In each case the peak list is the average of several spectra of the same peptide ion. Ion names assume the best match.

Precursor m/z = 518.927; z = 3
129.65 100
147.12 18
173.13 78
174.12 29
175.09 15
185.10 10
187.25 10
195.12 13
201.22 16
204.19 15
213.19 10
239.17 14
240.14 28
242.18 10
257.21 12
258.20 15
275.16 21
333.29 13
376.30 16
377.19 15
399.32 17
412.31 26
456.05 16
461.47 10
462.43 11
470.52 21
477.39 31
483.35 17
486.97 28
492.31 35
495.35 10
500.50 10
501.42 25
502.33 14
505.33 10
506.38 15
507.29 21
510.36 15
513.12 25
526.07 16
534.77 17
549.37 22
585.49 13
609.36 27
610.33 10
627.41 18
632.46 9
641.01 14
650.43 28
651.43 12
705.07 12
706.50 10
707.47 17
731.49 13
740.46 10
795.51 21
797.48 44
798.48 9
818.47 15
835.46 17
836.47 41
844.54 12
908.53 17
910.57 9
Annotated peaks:
147.12 → y1+ +K
275.16 → y2+ +Q
412.31 → y3+ +H
549.37 → y4+ +H
650.43 → y5+ +T
797.48 → y6+ +F
399.32 → y6++
910.57 → y7+ +I
456.05 → y7++
506.38 → y8++ +T
534.77 → y9++ +G
585.49 → y10++ +T
257.21 → b2+ +QQ
258.20 → y2-NH3+
239.17 → b2-H2O+
240.14 → b2-NH3+
740.46 → b7-H2O+
641.01 → b11++ or y11-H2O++
705.07 → b12++ or y12-H2O++
513.12 → precursor-H2O+++
651.43 → y5+ isotope
798.48 → y6+ isotope
Putative IDs:
#1 QQETGTIFTHHQK - 99%
Calculated mass: 1553.7587 Da | Matched intensity: 32% | Backbone bonds with an ion: 11 of 12

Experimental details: Derived from Zea mays. Fragmented by HCD. Low-resolution MS/MS; allow 0.5 m/z on fragment masses.